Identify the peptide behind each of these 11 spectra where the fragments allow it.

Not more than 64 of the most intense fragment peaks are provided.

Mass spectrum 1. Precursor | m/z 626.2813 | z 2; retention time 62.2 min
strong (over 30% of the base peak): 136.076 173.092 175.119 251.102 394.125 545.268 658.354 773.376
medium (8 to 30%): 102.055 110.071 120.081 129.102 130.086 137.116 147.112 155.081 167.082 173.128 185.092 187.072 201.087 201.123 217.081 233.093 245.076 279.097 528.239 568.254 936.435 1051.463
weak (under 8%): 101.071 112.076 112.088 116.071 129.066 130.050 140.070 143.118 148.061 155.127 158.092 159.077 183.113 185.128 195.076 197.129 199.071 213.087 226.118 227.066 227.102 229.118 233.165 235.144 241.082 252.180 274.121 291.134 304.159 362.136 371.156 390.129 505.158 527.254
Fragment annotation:
- 175.119: y1 +R
- 545.268: y5
- 658.354: y6 +I
- 773.376: y7 +D
- 936.435: y8 +Y
- 1051.463: y9 +N[Deamidated]
- 201.087: b2 +AE
- 158.092: y1-NH3
- 527.254: y5-H2O
- 528.239: y5-NH3
- 173.092: a2
- 159.077: internal-SA
- 167.082: internal-PS-H2O
- 185.092: internal-PS
- 187.072: internal-AD
- 201.123: internal-DI-CO
- 217.081: internal-EN[Deamidated]-CO
- 227.066: internal-EN[Deamidated]-H2O
- 229.118: internal-DI
- 245.076: internal-EN[Deamidated]
- 251.102: internal-N[Deamidated]Y-CO
- 279.097: internal-N[Deamidated]Y
- 371.156: internal-PSAD
- 394.125: internal-N[Deamidated]YD
- 102.055: immonium E
- 112.088: immonium R-NH3
- 136.076: immonium Y
Proposed peptide: AEN[Deamidated]YDIPSADR - very strong
Calculated mass: 1250.5415 Da
Precursor error: +5.2 ppm
Protein's organism: Homo sapiens

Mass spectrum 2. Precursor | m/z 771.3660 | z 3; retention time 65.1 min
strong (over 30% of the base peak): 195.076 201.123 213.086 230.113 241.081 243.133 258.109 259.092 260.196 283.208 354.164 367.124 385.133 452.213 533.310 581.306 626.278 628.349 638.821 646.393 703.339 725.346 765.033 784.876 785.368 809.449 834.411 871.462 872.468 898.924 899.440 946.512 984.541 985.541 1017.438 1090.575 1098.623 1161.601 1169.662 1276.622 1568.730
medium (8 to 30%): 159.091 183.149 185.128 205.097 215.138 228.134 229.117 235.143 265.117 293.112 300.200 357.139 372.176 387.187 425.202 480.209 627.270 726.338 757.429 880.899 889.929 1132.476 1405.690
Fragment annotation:
- 260.196: y2 +LK
- 533.310: y4 +C[Carbamidomethyl]L
- 646.393: y5 +L
- 809.449: y6 +Y
- 946.512: y7 +H
- 1090.575: y9 +GS
- 1161.601: y10 +A
- 581.306: y10++
- 1276.622: y11 +D
- 638.821: y11++
- 1405.690: y12 +E
- 703.339: y12++
- 1568.730: y13 +Y
- 784.876: y13++
- 834.411: y14++ +V
- 898.924: y15++ +E
- 258.109: b2 +QE
- 889.929: y15-H2O++
- 241.081: b2-NH3
- 385.133: b4-NH3
- 626.278: b6-H2O
- 627.270: b6-NH3
- 725.346: b7-H2O
- 726.338: b7-NH3
- 1017.438: b9-H2O
- 1132.476: b10-H2O
- 880.899: b16-H2O++
- 230.113: a2
- 765.033: prec-H2O+++
- 201.123: internal-SI
- 215.138: internal-IE-CO
- 229.117: internal-EV
- 243.133: internal-IE
- 265.117: internal-YE-CO
- 293.112: internal-YE
- 387.187: internal-EGSI
Proposed peptide: QEGSIEVYEDAGSHYLC[Carbamidomethyl]LLK with an M+1 precursor - strong
Calculated mass: 2310.0838 Da
Protein's organism: Homo sapiens

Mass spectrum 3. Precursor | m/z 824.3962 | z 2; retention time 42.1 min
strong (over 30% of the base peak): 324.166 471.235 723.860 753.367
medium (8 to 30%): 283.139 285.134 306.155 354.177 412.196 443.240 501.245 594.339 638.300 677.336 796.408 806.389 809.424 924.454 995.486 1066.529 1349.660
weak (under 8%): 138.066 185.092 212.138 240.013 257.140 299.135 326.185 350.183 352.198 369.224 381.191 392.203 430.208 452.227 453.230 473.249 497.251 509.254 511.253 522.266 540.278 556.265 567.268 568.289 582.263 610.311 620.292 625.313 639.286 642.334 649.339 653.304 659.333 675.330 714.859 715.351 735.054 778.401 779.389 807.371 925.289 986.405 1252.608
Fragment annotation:
- 369.224: y3 +PPR
- 594.339: y5 +PQ
- 809.424: y7 +SQ
- 924.454: y8 +N[Deamidated]
- 995.486: y9 +A
- 1066.529: y10 +A
- 1252.608: y11 +W
- 1349.660: y12 +P
- 675.330: y12++
- 723.860: y13++ +P
- 299.135: b4
- 582.263: b6 +PW
- 653.304: b7 +A
- 352.198: y3-NH3
- 714.859: y13-H2O++
- 715.351: y13-NH3++
- 625.313: a7
- 354.177: internal-QPQ
- 381.191: internal-PPW
- 452.227: internal-PPWA
Proposed peptide: GGSPPWAAN[Deamidated]SQPQPPR - very strong
Calculated mass: 1646.7801 Da
Precursor error: -1.4 ppm
Protein's organism: Homo sapiens

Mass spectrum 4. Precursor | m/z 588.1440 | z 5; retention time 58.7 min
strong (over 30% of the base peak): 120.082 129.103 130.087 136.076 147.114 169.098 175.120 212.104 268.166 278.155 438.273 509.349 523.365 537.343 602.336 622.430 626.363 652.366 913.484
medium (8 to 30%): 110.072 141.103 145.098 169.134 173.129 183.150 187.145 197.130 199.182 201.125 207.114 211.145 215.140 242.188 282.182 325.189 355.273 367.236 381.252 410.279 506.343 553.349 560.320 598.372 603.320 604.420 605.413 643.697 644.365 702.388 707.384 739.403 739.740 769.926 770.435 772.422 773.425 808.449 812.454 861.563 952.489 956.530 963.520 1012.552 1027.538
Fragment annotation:
- 147.114: y1 +K
- 278.155: y2 +M
- 602.336: y5 +PNI
- 652.366: y11++
- 643.697: y16+++
- 739.403: y19+++ +TAD
- 772.422: y20+++ +V
- 242.188: b2 +LK
- 355.273: b3 +L
- 523.365: b5 +PA
- 622.430: b6 +V
- 129.103: y1-H2O
- 130.087: y1-NH3
- 956.530: y16-NH3++
- 169.134: b3-H2O++
- 604.420: b6-H2O
- 268.166: internal-PAV
- 282.182: internal-LPA
- 325.189: internal-LPN
- 367.236: internal-PAVV
- 381.252: internal-LPAV
- 410.279: internal-KLPA
- 438.273: internal-LPNI
- 136.076: immonium Y
- 739.740: y19+++ M+1
Proposed peptide: LKLPAVVTADLRLNEPRYATLPNIMK - strong
Calculated mass: 2935.6681 Da
Precursor error: +5.3 ppm
Protein's organism: Homo sapiens

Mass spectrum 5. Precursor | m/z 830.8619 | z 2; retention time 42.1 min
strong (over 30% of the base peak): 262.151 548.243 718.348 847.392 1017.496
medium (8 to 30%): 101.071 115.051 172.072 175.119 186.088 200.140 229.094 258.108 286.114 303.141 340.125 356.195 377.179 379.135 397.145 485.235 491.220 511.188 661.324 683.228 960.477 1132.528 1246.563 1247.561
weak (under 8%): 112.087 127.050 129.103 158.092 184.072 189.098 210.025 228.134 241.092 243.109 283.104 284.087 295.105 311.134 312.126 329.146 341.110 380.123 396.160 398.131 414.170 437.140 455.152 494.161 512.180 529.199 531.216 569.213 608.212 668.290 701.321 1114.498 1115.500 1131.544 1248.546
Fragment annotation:
- 175.119: y1 +R
- 262.151: y2 +S
- 377.179: y3 +D
- 491.220: y4 +N
- 548.243: y5 +G
- 661.324: y6 +L
- 718.348: y7 +G
- 847.392: y8 +E
- 960.477: y9 +L
- 1017.496: y10 +G
- 1132.528: y11 +N[Deamidated]
- 1247.561: y12 +D
- 115.051: b2 +GG
- 172.072: b3 +G
- 229.094: b4 +G
- 286.114: b5 +G
- 414.170: b6 +Q
- 529.199: b7 +D
- 158.092: y1-NH3
- 531.216: y5-NH3
- 701.321: y7-NH3
- 1114.498: y11-H2O
- 1115.500: y11-NH3
- 396.160: b6-H2O
- 397.145: b6-NH3
- 511.188: b7-H2O
- 512.180: b7-NH3
- 683.228: b9-H2O
- 186.088: internal-GQ
- 228.134: internal-GLG
- 243.109: internal-GGQ
- 101.071: immonium Q
- 112.087: immonium R-NH3
Proposed peptide: GGGGGQDN[Deamidated]GLEGLGNDSR - very strong
Calculated mass: 1659.7085 Da
Precursor error: +0.5 ppm
Protein's organism: Homo sapiens

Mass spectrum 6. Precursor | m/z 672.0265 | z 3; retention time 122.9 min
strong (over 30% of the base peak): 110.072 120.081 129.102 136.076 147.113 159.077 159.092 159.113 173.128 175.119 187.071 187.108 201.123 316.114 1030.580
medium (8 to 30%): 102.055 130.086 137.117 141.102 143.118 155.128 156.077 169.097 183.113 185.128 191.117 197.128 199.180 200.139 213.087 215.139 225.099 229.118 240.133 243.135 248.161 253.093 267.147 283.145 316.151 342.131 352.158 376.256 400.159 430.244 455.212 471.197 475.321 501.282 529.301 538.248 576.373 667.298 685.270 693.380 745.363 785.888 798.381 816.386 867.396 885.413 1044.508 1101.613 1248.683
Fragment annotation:
- 147.113: y1 +K
- 248.161: y2 +T
- 376.256: y3 +K
- 475.321: y4 +V
- 576.373: y5 +T
- 1030.580: y9
- 1101.613: y10 +A
- 1248.683: y11 +F
- 693.380: y12++ +H
- 187.108: b2 +VS
- 129.102: y1-H2O
- 130.086: y1-NH3
- 169.097: b2-H2O
- 159.113: a2
- 316.151: internal-SLD
- 342.131: internal-PDE
- 400.159: internal-N[Deamidated]HF
- 455.212: internal-PDEL
- 471.197: internal-N[Deamidated]HFA
- 102.055: immonium E
- 110.072: immonium H
- 120.081: immonium F
Proposed peptide: VSLDVN[Deamidated]HFAPDELTVKTK - moderate; alternatively VSLDVNHFAPDELTVKTK with an M+1 precursor - very weak
The extra dalton could be deamidation or an isotope peak.
Protein's organism: Homo sapiens

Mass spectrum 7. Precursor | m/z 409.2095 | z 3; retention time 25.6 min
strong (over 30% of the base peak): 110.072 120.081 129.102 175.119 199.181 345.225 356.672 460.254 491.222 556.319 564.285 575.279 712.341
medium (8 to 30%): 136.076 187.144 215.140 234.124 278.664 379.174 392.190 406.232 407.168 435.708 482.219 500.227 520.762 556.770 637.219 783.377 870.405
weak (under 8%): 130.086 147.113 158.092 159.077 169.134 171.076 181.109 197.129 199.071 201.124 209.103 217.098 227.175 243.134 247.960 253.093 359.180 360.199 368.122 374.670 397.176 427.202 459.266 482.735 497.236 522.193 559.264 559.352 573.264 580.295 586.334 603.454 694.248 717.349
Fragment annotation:
- 175.119: y1 +R
- 345.225: y3 +GL
- 460.254: y4 +N[Deamidated]
- 575.279: y5 +D
- 712.341: y6 +H
- 356.672: y6++
- 783.377: y7 +A
- 392.190: y7++
- 870.405: y8 +S
- 435.708: y8++
- 500.227: y9++ +E
- 556.770: y10++ +I
- 227.175: b2 +LI
- 158.092: y1-NH3
- 491.222: y9-H2O++
- 199.181: a2
- 159.077: internal-SA
- 181.109: internal-AH-CO
- 209.103: internal-AH
- 215.140: internal-IE-CO
- 243.134: internal-IE
- 253.093: internal-HD
- 368.122: internal-HDN[Deamidated]
- 110.072: immonium H
Proposed peptide: LIESAHDN[Deamidated]GLR - very strong
Calculated mass: 1224.6099 Da
Precursor error: -2.6 ppm
Protein's organism: Homo sapiens

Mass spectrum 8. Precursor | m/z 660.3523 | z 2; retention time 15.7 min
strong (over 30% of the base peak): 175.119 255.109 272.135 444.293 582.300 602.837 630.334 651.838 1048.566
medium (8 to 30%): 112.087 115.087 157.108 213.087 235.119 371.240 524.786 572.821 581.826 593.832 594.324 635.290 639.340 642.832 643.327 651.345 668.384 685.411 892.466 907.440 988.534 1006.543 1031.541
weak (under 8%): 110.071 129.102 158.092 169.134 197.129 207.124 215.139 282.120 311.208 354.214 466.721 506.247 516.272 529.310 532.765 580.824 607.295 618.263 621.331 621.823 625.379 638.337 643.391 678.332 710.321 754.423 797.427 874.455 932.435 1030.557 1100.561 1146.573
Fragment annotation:
- 175.119: y1 +R
- 371.240: y3 +PV
- 685.411: y6 +GTR
- 1048.566: y9 +PHE
- 524.786: y9++
- 602.837: y10++ +R
- 272.135: b2 +DR
- 506.247: b4 +PH
- 635.290: b5 +E
- 157.108: y1-H2O
- 158.092: y1-NH3
- 354.214: y3-NH3
- 668.384: y6-NH3
- 797.427: y7-NH3
- 1030.557: y9-H2O
- 1031.541: y9-NH3
- 516.272: y9-NH3++
- 593.832: y10-H2O++
- 594.324: y10-NH3++
- 255.109: b2-NH3
- 618.263: b5-NH3
- 932.435: b8-NH3
- 466.721: b8-NH3++
- 607.295: a5
- 651.345: prec-H2O++
- 651.838: prec-NH3++
- 169.134: internal-PV-CO
- 197.129: internal-PV
- 207.124: internal-PH-CO
- 235.119: internal-PH
- 678.332: internal-PHEGTR
- 110.071: immonium H
- 112.087: immonium R-NH3
Proposed peptide: DRPHEGTRPVR - very strong
Calculated mass: 1318.6854 Da
Precursor error: +3.5 ppm
Protein's organism: Homo sapiens

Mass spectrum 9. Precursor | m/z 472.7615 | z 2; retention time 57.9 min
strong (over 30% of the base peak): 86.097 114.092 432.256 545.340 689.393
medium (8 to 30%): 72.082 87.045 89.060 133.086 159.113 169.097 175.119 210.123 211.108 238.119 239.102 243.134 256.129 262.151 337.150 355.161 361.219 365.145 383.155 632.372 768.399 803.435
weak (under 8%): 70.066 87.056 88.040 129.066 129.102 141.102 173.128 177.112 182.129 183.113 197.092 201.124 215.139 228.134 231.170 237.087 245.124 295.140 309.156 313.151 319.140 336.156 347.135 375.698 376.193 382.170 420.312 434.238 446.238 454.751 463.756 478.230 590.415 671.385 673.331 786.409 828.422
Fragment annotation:
- 175.119: y1 +R
- 262.151: y2 +S
- 361.219: y3 +V
- 432.256: y4 +A
- 545.340: y5 +L
- 632.372: y6 +S
- 689.393: y7 +G
- 803.435: y8 +N
- 256.129: b2 +[Acetyl]-VN
- 313.151: b3 +G
- 245.124: y2-NH3
- 671.385: y7-H2O
- 786.409: y8-NH3
- 238.119: b2-H2O
- 239.102: b2-NH3
- 295.140: b3-H2O
- 382.170: b4-H2O
- 383.155: b4-NH3
- 114.092: a1
- 228.134: a2
- 463.756: prec-H2O++
- 173.128: internal-SL-CO
- 183.113: internal-SL-H2O
- 201.124: internal-SL
- 72.082: immonium V
- 86.097: immonium L/I
- 87.056: immonium N
Proposed peptide: [Acetyl]-VNGSLAVSR - very strong
Calculated mass: 943.5087 Da
Precursor error: -0.3 ppm

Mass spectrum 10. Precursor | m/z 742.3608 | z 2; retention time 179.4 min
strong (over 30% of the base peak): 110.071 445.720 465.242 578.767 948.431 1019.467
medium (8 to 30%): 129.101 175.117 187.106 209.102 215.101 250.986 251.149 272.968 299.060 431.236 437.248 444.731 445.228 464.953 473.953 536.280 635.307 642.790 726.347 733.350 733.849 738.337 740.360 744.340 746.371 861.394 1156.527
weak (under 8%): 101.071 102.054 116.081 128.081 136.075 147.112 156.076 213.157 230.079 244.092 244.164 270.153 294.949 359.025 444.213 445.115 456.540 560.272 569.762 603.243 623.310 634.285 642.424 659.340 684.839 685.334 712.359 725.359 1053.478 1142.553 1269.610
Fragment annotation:
- 175.117: y1 +R
- 431.236: y4 +GAQ
- 560.272: y5 +E
- 659.340: y6 +V
- 746.371: y7 +S
- 861.394: y8 +D
- 948.431: y9 +S
- 1019.467: y10 +A
- 1156.527: y11 +H
- 578.767: y11++
- 1269.610: y12 +I
- 635.307: y12++
- 684.839: y13++ +V
- 215.101: b2 +N[Deamidated]V
- 465.242: b4 +IH
- 536.280: b5 +A
- 623.310: b6 +S
- 738.337: b7 +D
- 1053.478: b10 +SVE
- 569.762: y11-H2O++
- 187.106: a2
- 437.248: a4
- 733.350: prec-H2O++
- 733.849: prec-NH3++
- 209.102: internal-HA
- 213.157: internal-VI
- 251.149: internal-IH
- 101.071: immonium Q
- 102.054: immonium E
- 110.071: immonium H
- 685.334: y13++ M+1
Proposed peptide: N[Deamidated]VIHASDSVEGAQR - very strong
Calculated mass: 1482.7063 Da
Precursor error: +0.5 ppm
Protein's organism: Homo sapiens

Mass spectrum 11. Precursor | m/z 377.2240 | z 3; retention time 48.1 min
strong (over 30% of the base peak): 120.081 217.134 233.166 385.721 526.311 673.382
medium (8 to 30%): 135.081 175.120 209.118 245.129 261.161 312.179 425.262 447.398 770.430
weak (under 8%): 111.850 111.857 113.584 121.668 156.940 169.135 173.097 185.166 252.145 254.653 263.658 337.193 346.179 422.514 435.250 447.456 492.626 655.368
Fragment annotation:
- 175.120: y1 +R
- 312.179: y2 +H
- 425.262: y3 +L
- 526.311: y4 +T
- 263.658: y4++
- 673.382: y5 +F
- 337.193: y5++
- 770.430: y6 +P
- 385.721: y6++
- 435.250: y7++ +V
- 261.161: b2 +FL
- 254.653: y4-H2O++
- 655.368: y5-H2O
- 233.166: a2
- 217.134: internal-PF-CO
- 245.129: internal-PF
- 346.179: internal-PFT
- 120.081: immonium F
Proposed peptide: FLVPFTLHR - very strong
Calculated mass: 1128.6444 Da
Precursor error: +5.1 ppm
Protein's organism: Homo sapiens

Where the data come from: Organism: Homo sapiens. The protease used was trypsin. Fragment ions were generated by HCD.